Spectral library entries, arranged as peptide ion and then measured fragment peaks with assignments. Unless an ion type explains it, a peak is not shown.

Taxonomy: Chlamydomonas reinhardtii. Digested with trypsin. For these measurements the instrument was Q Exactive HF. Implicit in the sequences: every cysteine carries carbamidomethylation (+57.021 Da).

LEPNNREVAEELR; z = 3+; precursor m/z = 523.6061
1) 663.843/1000 (y11 2+)
2) 615.313/202 (y10 2+)
3) 288.203/84 (y2)
4) 655.323/73 (y11-NH3 2+)
5) 617.323/70 (y5)
6) 215.140/68 (a2)
7) 175.119/67 (y1)
8) 845.438/44 (y7)
9) 546.291/27 (y4)
10) 243.135/21 (b2)
11) 417.248/17 (y3)
12) 102.055/13 (Imm-E)
Confidence in the match: 0.99

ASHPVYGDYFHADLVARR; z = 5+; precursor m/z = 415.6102
1) 791.889/1000 (y13 2+)
2) 624.334/681 (y10 2+)
3) 469.269/631 (y8 2+)
4) 710.355/530 (y12 2+)
5) 542.802/494 (y9 2+)
6) 841.419/332 (y14 2+)
7) 400.740/292 (y7 2+)
8) 136.076/230 (Imm-Y)
9) 225.097/220 (int SH)
10) 614.410/213 (y5)
11) 492.253/159 (b5)
12) 313.182/157 (y8 3+)
13) 307.708/142 (y5 2+)
14) 175.119/106 (y1)
15) 460.757/96 (y8-NH3 2+)
16) 296.135/74 (b3)
17) 110.072/73 (Imm-H)
18) 362.202/64 (y9 3+)
19) 464.259/62 (a5)
20) 336.118/61 (int YGD)
21) 597.383/58 (y5-NH3)
22) 324.128/56 (int HAD)
23) 120.081/55 (Imm-F)
24) 278.124/31 (b3-H2O)
Confidence in the match: 0.99